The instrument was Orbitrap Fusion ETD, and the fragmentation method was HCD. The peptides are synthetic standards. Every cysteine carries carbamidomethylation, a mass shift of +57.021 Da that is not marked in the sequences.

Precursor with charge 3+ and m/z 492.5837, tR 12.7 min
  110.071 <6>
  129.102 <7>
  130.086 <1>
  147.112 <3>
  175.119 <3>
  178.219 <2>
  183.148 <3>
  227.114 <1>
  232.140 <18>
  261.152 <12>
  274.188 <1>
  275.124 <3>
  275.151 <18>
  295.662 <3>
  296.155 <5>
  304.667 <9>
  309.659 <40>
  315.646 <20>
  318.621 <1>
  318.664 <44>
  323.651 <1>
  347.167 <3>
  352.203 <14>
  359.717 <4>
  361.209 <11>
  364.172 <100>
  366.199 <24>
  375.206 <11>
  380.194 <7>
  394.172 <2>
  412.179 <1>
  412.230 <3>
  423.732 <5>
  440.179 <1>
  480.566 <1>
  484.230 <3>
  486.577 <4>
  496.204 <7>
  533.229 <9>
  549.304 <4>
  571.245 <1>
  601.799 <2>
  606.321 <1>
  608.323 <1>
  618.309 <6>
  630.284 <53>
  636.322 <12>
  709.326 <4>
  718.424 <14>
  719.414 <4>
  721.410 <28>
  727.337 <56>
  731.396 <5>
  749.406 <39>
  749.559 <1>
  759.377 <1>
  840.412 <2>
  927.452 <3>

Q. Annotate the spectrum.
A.
mz,ion
175.12,y_1+
232.14,y_2+
347.17,y_3+
533.23,y_5+
630.28,y_6+
315.65,y_6++
727.34,y_7+
364.17,y_7++
927.45,y_9+
412.23,b_4+
275.15,b_5++
636.32,b_6+
318.66,b_6++
749.41,b_7+
375.21,b_7++
423.73,b_8++
709.33,y_7-H2O+
227.11,b_2-NH3+
618.31,b_6-H2O+
309.66,b_6-H2O++
731.40,b_7-H2O+
366.20,b_7-H2O++
608.32,a_6+
721.41,a_7+
486.58,precursor-H2O+++
496.20,int(PPGED)
110.07,H immonium

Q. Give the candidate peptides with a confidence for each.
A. SRPAHSLPPGEDGR
Confidence in the match: confident, 99%

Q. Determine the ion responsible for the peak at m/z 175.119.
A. The ion y_1+ accounts for m/z 175.119: the last residue (R), charge 1+.

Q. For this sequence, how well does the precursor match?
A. Calculation gives m/z 492.5832, hence an error of +1.1 ppm.